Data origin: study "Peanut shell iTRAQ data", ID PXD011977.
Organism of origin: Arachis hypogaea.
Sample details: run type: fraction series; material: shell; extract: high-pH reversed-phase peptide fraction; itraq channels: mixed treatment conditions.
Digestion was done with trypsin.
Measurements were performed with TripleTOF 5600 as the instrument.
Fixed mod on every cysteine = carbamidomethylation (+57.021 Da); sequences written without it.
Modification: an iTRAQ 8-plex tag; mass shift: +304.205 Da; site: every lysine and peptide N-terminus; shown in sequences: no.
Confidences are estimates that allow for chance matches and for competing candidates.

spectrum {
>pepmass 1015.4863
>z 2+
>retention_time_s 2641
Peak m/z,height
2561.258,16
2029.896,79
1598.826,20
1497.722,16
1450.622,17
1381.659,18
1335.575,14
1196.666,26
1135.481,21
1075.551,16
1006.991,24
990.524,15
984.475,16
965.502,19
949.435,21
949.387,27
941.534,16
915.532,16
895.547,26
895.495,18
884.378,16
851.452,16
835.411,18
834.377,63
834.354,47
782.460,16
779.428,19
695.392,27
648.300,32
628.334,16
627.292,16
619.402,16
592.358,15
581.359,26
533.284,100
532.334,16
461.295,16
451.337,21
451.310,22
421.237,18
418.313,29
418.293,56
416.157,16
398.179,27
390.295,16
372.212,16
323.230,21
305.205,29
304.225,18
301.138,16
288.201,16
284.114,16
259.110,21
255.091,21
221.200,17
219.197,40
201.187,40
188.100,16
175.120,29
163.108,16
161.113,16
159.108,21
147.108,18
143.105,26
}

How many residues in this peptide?
The peptide is 14 residues long.

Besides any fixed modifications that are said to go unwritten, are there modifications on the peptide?
Yes. To report: deamidation on N7.

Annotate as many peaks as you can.
533.284: y4, 834.377: y7, 418.293: b1, 648.300: y5, 175.120: y1, 695.392: b3, 949.387: y8, 581.359: b2, 1006.991: precursor-NH3++, 1135.481: y9, 1497.722: b10, 390.295: a1, 1335.575: y11

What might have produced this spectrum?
{"IYNSLWN(+0.98)ADDWATR": "99%"}

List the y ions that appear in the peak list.
y1, y4, y5, y7, y8, y9 and y11.

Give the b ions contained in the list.
b1, b2, b3 and b10.

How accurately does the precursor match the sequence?
Error in ppm: -13.2 (calculated m/z 1015.4997).